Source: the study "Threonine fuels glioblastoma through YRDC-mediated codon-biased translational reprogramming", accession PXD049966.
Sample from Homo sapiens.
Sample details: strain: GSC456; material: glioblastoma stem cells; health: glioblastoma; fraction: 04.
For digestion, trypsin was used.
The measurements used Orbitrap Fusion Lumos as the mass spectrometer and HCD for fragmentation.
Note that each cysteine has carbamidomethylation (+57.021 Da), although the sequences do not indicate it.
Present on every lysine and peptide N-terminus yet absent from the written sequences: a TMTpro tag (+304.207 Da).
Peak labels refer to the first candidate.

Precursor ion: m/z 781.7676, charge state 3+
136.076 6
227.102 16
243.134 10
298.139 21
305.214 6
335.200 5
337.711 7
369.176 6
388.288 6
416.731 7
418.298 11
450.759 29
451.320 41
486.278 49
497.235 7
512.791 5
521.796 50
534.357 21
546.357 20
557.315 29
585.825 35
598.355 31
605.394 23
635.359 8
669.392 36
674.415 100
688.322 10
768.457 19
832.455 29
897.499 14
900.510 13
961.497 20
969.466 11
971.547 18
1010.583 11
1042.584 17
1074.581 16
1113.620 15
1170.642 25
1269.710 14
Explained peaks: 451.32 [y1 +K], 598.36 [y2 +M(+15.99)], 669.39 [y3 +A], 335.20 [y3 2+], 832.46 [y4 +Y], 416.73 [y4 2+], 961.50 [y5 +E], 1074.58 [y6 +L], 418.30 [b1 +L], 546.36 [b2 +Q], 674.42 [b3 +Q], 900.51 [b5 +PE], 971.55 [b6 +A], 1042.58 [b7 +A], 1113.62 [b8 +A], 1170.64 [b9 +G], 1269.71 [b10 +V], 534.36 [y2-CH4SO], 605.39 [y3-CH4SO], 768.46 [y4-CH4SO], 897.50 [y5-CH4SO], 1010.58 [y6-CH4SO], 227.10 [int. PE], 243.13 [int. LE], 298.14 [int. PEA], 369.18 [int. PEAA], 497.24 [int. PEAAAG], 136.08 [imm Y], 305.21 [whole tag]
Rank 1: LQQPEAAAGVLEYAM(+15.99)K
P(correct): 99%
PTMs: oxidation on M15; Formula: C92[13C]14H173N21[15N]4O31S; Theoretical neutral mass: 2342.2801 Da; Share of listed intensity explained: 71%; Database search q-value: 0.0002; Species: Homo sapiens; Neutral mass: 2342.281 Da